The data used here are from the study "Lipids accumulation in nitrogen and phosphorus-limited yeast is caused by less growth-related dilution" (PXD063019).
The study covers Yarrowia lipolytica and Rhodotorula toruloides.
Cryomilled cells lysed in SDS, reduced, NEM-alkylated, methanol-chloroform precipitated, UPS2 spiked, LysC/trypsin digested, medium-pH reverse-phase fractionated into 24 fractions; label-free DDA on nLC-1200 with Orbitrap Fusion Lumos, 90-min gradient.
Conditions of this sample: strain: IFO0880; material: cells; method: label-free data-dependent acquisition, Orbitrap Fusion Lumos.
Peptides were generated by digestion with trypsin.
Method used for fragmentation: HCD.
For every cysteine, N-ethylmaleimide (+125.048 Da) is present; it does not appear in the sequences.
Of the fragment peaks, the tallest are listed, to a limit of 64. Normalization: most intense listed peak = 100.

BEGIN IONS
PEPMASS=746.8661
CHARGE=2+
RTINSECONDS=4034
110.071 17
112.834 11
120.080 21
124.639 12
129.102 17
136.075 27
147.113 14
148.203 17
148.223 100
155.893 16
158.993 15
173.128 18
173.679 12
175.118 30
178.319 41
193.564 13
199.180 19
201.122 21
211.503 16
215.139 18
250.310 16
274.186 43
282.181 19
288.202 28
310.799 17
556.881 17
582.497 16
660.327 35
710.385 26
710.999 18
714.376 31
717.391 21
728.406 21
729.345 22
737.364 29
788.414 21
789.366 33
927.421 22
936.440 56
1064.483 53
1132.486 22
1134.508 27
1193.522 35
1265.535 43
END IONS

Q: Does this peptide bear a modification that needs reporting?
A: Negative.

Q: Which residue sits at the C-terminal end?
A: Arginine [R].

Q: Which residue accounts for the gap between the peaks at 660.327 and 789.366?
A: Gap of 129.039 observed, consistent with residue mass 129.043 for glutamate (E).

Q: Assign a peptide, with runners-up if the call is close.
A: VSLEQFEGDVDVR
Certainty: very strong, 99%

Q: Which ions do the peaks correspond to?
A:
175.118: y1
274.186: y2
660.327: y6
789.366: y7
936.440: y8
1064.483: y9
1193.522: y10
282.181: b3-H2O
120.080: imm. F